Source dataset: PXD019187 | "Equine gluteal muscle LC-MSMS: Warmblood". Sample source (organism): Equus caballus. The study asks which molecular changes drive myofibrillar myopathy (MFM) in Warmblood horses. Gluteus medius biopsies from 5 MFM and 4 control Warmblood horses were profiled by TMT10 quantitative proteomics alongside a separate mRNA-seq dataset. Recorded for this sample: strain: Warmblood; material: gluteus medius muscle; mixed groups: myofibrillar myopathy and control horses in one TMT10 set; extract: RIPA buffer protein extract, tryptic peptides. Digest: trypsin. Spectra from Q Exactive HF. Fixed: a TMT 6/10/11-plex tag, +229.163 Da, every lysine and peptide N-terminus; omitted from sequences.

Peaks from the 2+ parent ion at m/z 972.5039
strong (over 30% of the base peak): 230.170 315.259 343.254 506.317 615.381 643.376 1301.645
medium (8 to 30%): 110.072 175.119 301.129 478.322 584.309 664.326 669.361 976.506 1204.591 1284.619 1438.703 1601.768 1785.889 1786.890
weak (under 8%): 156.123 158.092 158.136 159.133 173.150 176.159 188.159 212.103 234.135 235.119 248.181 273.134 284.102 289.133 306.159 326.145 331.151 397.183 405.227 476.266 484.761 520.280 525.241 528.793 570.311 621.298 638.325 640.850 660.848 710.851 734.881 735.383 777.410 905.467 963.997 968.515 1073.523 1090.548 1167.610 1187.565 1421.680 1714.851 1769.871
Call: LYHPNNAQLGMAVMR
P(correct): 0.99
Competing matches: nothing close
Mods: only the fixed ones | Theoretical neutral mass: 1943.0072 Da | Backbone bonds with an ion: 14 of 14 | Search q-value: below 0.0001 | Protein: [histone H3]-lysine(4) N-trimethyltransferase (SMYD1, A0A3Q2I5T8) | Residues: 445-459 | Neutral mass: 1942.993 Da | Order not fixed by the main ion series: none
Annotated peaks:
175.119	y1
306.159	y2
405.227	y3
476.266	y4
664.326	y6
777.410	y7
905.467	y8
976.506	y9
1090.548	y10
1204.591	y11
1301.645	y12
1438.703	y13
1601.768	y14
343.254	b1
506.317	b2
643.376	b3
968.515	b6
520.280	b7(2+)
1167.610	b8
584.309	b8(2+)
640.850	b9(2+)
669.361	b10(2+)
734.881	b11(2+)
158.092	y1-NH3
289.133	y2-NH3
1073.523	y10-NH3
1187.565	y11-NH3
1284.619	y12-NH3
1421.680	y13-NH3
660.848	b10-NH3(2+)
315.259	a1
478.322	a2
615.381	a3
963.997	prec-NH3(2+)
212.103	internal PN
235.119	internal HP
273.134	internal YH-CO
301.129	internal YH
326.145	internal PNN
397.183	internal PNNA
525.241	internal PNNAQ
638.325	internal PNNAQL
110.072	immonium H
230.170	cleaved tag
735.383	b11(2+) M+1